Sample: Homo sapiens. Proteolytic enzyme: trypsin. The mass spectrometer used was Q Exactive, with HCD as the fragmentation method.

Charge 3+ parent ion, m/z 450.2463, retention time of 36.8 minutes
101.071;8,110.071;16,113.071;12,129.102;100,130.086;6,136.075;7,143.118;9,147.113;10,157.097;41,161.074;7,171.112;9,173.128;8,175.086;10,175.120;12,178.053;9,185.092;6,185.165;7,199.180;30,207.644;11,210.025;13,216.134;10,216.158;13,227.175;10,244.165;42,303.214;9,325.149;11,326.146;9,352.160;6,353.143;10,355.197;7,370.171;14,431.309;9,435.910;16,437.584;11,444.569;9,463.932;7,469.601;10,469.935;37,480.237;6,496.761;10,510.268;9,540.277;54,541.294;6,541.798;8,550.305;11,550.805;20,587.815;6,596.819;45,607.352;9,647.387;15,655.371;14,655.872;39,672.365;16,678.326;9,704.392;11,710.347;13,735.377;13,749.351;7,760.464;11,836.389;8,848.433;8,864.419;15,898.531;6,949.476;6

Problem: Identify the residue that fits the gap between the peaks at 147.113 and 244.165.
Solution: A difference of 97.052 is observed; it matches proline (P), residue mass 97.053.

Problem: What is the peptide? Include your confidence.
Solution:
- [Carbamyl]-LLSKEGPAHEPK (0.90)

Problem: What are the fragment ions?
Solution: Imm-H (110.071) | a1 (129.102) | y1-NH3 (130.086) | y1 (147.113) | b1 (157.097) | int SK (216.134) | y2 (244.165) | y3-H2O (355.197) | prec-NH3+++ (444.569) | y9++ (496.761) | y4 (510.268) | y10++ (540.277) | y11-H2O++ (587.815) | y11++ (596.819) | y7 (735.377) | y8 (864.419)

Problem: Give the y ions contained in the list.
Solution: y1, y2, y4, y7, y8, y9, y10 and y11.

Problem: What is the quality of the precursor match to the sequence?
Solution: Calc. m/z 450.2455, error +1.8 ppm.

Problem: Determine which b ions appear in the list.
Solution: b1.

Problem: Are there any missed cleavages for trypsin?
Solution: The sequence shows 1: after K4.